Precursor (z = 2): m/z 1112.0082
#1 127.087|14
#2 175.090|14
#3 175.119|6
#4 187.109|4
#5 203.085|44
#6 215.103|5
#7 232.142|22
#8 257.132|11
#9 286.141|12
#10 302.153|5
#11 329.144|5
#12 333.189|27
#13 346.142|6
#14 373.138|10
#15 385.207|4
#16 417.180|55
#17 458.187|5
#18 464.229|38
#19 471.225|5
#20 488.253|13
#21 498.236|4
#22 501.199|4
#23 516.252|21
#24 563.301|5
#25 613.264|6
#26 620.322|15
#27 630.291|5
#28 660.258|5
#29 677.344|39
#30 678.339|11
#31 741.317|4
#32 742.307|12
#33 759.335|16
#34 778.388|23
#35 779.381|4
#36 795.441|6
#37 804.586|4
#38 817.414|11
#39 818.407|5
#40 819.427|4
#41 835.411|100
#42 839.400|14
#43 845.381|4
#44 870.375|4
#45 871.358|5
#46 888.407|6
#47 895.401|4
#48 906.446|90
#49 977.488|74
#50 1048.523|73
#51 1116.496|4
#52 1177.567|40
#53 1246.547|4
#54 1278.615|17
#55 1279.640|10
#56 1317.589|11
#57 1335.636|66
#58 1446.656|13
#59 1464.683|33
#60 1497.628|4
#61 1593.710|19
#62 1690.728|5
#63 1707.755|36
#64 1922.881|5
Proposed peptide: AMVDVNEEGTEAAAGTGGVMTGR
Assignment confidence: confident, 99%
Mods: none
Formula: C88H147N27O36S2
Calculated monoisotopic mass: 2221.9943 Da
Error: +3.4 ppm
Intensity explained: 87%
Bonds covered: 21 of 22
Organism: Homo sapiens
Precursor neutral mass: 2222.002 Da
Order taken from the database: A1-M2
Marked peaks: a2 = 175.090 | y1 = 175.119 | int(VD-CO) = 187.109 | b2 = 203.085 | int(VD) = 215.103 | y2 = 232.142 | b3 = 302.153 | int(DVN) = 329.144 | y3 = 333.189 | int(MVD) = 346.142 | int(NEE) = 373.138 | b4 = 417.180 | int(DVNE) = 458.187 | y4 = 464.229 | a5 = 488.253 | b5-H2O = 498.236 | b5 = 516.252 | y5 = 563.301 | b6-NH3 = 613.264 | y6 = 620.322 | b6 = 630.291 | y7 = 677.344 | b7-H2O = 741.317 | b7-NH3 = 742.307 | b7 = 759.335 | y8 = 778.388 | y9 = 835.411 | y18-H2O++ = 845.381 | b8-H2O = 870.375 | b8-NH3 = 871.358 | y19-NH3++ = 895.401 | y10 = 906.446 | y11 = 977.488 | y12 = 1048.523 | y13 = 1177.567 | b12 = 1246.547 | y14 = 1278.615 | y15 = 1335.636 | y16-H2O = 1446.656 | y16 = 1464.683 | y17 = 1593.710 | y18-NH3 = 1690.728 | y18 = 1707.755

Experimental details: The sample was taken from Homo sapiens. Fragmentation used: HCD.